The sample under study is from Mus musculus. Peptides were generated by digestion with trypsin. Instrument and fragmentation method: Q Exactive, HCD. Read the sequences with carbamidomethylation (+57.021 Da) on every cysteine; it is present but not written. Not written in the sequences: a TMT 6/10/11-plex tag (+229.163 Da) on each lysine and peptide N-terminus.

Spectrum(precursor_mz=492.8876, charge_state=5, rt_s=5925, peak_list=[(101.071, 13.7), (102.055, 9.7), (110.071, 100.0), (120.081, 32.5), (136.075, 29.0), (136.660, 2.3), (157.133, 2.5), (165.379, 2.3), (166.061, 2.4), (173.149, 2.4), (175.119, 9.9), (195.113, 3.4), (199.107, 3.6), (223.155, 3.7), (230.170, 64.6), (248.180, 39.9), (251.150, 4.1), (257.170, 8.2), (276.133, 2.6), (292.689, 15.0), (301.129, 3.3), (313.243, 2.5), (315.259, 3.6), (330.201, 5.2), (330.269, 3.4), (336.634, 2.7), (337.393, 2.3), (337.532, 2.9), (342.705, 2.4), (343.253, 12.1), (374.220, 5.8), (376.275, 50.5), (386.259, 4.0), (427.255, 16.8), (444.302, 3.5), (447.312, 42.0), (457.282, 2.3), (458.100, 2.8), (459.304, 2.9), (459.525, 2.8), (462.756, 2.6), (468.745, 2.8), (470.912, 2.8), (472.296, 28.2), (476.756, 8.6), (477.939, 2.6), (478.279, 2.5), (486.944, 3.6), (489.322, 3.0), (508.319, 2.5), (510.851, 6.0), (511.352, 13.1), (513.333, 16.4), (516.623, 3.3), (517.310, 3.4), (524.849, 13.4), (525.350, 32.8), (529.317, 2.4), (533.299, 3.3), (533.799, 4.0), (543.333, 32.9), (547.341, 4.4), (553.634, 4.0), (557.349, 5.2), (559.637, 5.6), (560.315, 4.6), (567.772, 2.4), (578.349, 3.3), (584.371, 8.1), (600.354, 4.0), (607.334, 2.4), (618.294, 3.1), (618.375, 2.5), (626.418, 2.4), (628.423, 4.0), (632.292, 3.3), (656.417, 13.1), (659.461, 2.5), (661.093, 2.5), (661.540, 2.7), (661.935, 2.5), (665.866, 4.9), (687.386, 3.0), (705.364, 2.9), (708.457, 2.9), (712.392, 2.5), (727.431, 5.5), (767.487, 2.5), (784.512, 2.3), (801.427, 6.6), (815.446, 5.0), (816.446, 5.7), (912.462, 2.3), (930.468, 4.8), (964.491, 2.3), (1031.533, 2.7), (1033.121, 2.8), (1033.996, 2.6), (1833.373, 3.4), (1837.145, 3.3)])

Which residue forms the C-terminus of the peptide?
Lysine [K].

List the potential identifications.
LEALKEGGGSLAEYHAK (near certain, 99%)

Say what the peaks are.
110.071 = imm(H); 230.170 = cleaved tag; 376.275 = y1; 447.312 = y2; 543.333 = b3; 136.075 = imm(Y); 472.296 = b2; 292.689 = y3++; 656.417 = b4; 343.253 = b1; 102.055 = imm(E); 584.371 = y3; 374.220 = y4++; 628.423 = a4; 315.259 = a1; 444.302 = a2
Looks chimeric with: IEQSQHLFQIHK, charge 4, m/z 492.29; its peaks: 513.333 = y2; 600.354 = b3; 626.418 = y3; 687.386 = b4; 815.446 = b5